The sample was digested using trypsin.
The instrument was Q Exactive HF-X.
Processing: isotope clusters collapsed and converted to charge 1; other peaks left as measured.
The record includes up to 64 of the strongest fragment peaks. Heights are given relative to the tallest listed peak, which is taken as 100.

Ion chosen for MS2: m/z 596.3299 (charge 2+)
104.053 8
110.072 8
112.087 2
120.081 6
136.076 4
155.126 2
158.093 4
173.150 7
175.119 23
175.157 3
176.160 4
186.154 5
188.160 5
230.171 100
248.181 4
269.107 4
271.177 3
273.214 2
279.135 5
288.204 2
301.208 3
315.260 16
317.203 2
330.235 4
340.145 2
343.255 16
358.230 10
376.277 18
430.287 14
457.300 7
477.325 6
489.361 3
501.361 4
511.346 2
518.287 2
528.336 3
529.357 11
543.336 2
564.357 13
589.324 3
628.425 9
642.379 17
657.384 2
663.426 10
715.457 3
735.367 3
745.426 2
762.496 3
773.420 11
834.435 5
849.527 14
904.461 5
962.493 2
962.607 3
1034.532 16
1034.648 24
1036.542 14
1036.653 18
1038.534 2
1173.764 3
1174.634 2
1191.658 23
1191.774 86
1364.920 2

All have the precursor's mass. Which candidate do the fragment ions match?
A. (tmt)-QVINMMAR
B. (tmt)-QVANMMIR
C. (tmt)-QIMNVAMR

B, sequence (tmt)-QVANMMIR.

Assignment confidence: firm
Matched peaks: intact tag 230.17 | y1 175.12 | precursor 1191.66 | b4 642.38 | b5 773.42 | b1 358.23 | immonium M 104.05 | b2 457.30 | b6 904.46 | y7 834.44 | y1-NH3 158.09 | a1 330.24 | y6 735.37 | y2-NH3 271.18 | b3 528.34 | a5 745.43 | immonium R-NH3 112.09 | y2 288.20